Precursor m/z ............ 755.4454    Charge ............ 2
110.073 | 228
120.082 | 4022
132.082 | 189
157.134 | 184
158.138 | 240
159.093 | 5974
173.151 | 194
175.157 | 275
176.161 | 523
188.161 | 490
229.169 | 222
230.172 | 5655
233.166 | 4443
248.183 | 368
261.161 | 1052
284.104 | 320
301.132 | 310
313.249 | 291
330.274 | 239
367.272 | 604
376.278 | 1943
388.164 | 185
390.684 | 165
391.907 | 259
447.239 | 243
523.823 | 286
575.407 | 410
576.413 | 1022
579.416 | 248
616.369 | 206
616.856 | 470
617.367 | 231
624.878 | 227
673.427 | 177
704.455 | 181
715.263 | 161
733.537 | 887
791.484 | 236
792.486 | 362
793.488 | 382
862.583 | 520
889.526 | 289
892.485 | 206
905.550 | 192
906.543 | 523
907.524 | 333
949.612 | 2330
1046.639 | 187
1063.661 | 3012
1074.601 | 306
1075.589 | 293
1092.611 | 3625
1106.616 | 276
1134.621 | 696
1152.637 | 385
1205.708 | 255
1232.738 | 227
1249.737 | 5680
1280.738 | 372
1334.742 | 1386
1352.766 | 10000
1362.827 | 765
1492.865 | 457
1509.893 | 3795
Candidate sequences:
* FIWNSEK[TMT6plex]K[TMT6plex]	99%
PTMs: a TMT 6/10/11-plex tag on K7 and a TMT 6/10/11-plex tag on K8
Chemical formula: C66[13C]8H114N14[15N]2O17
Monoisotopic mass: 1508.8757 Da
Explained intensity: 61%
Cleavages seen: 7 of 7
Source protein: Sodium/potassium-transporting ATPase subunit beta-1 (Atp1b1, P14094)
Location: 15-22
Labelled peaks: W immonium (159.093); y_6+ (1249.737); whole tag (230.172); a_2+ (233.166); F immonium (120.082); p+ (1509.893); y_5+ (1063.661); y_4+ (949.612); y_1+ (376.278); b_2+ (261.161); y_2+ (733.537); y_7+ (1362.827); b_7+ (1134.621); y_3+ (862.583); y_6-NH3++ (616.856); int WN (301.132); y_5-NH3++ (523.823); b_3+ (447.239); y_6-H2O++ (616.369); y_5-NH3+ (1046.639); int WNS (388.164)

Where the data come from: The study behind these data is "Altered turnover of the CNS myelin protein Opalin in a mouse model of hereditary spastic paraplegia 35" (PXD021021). In terms of species, the sample is from Mus musculus. Recorded for this sample: material: brain myelin; mixed conditions: wild type and FA2H knockout at 6, 13 and 17 months. The protein sample was treated with trypsin for digestion. Analysis was carried out on LTQ Orbitrap Velos. The peak lists were processed by MaxQuant, which moves fragments of known charge to their 1+ m/z.